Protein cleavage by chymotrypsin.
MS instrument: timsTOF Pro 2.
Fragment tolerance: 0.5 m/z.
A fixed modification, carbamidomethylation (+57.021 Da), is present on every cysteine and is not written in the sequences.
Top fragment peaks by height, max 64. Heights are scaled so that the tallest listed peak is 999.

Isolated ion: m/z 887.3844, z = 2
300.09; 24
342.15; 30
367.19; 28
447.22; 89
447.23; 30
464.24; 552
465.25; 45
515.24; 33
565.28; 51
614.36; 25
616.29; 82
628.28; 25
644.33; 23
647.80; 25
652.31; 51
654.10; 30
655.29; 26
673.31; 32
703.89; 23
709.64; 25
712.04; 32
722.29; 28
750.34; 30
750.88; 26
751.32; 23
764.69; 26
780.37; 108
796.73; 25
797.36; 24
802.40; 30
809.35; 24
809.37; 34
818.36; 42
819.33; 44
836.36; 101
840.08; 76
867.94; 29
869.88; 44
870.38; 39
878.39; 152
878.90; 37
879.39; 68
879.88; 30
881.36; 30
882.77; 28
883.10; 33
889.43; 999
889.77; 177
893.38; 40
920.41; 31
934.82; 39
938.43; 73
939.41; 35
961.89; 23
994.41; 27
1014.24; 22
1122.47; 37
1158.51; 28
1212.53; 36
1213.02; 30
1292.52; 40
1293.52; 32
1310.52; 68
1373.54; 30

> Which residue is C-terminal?
It is tyrosine (Y).

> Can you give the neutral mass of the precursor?
Result 1772.754 Da; calc: (m/z − 1.00728) × 2.

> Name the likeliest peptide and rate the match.
GQSQNTGYGTQSTPQGY
Match confidence: high

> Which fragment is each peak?
367.19 (y3 +QGY), 464.24 (y4 +P), 565.28 (y5 +T), 652.31 (y6 +S), 780.37 (y7 +Q), 881.36 (y8 +T), 938.43 (y9 +G), 1158.51 (y11 +GY), 1373.54 (y13 +NT), 515.24 (b5), 616.29 (b6 +T), 673.31 (b7 +G), 836.36 (b8 +Y), 893.38 (b9 +G), 994.41 (b10 +T), 1122.47 (b11 +Q), 1310.52 (b13 +ST), 447.22 (y4-NH3), 920.41 (y9-H2O), 818.36 (b8-H2O), 819.33 (b8-NH3), 1292.52 (b13-H2O), 878.39 (parent-H2O++), 465.25 (y4 iso1), 939.41 (y9 iso1)

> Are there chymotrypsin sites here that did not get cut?
1: after Y8.

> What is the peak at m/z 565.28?
The signal at m/z 565.28 is annotated y5: the last 5 residues (TPQGY), charge 1+.